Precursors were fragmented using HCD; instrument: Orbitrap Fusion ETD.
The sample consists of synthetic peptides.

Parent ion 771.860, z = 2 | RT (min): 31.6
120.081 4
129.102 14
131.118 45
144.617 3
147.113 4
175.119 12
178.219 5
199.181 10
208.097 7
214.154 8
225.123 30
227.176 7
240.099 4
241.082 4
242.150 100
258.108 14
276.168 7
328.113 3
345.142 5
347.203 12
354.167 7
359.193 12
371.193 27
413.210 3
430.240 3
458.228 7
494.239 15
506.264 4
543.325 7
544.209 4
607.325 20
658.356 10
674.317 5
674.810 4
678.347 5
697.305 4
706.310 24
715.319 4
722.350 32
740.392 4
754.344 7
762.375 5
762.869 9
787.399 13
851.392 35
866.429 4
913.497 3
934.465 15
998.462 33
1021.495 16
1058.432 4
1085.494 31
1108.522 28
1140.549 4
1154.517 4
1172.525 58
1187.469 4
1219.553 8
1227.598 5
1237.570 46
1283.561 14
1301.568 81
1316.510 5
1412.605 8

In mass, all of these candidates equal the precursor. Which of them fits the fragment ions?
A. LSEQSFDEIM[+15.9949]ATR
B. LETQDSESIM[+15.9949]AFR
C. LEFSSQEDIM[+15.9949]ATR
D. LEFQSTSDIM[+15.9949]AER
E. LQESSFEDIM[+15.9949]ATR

It is E, LQESSFEDIM[+15.9949]ATR.

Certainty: very high
Annotated peaks: y1 at 175.119; y2 at 276.168; y3 at 347.203; y4 at 494.239; y5 at 607.325; y6 at 722.350; y7 at 851.392; y8 at 998.462; y9 at 1085.494; y10 at 1172.525; y11 at 1301.568; y12^2+ at 715.319; b2 at 242.150; b3 at 371.193; b4 at 458.228; y4-64 at 430.240; y5-64 at 543.325; y6-64 at 658.356; y7-64 at 787.399; y8-64 at 934.465; y9-64 at 1021.495; y10-64 at 1108.522; y10-18 at 1154.517; y11-64 at 1237.570; y11-18 at 1283.561; y12-17 at 1412.605; y12-18^2+ at 706.310; b2-17 at 225.123; b3-17 at 354.167; b6-18 at 674.317; a2 at 214.154; internal-QE-18 at 240.099; internal-QE at 258.108; internal-QES at 345.142; imm F at 120.081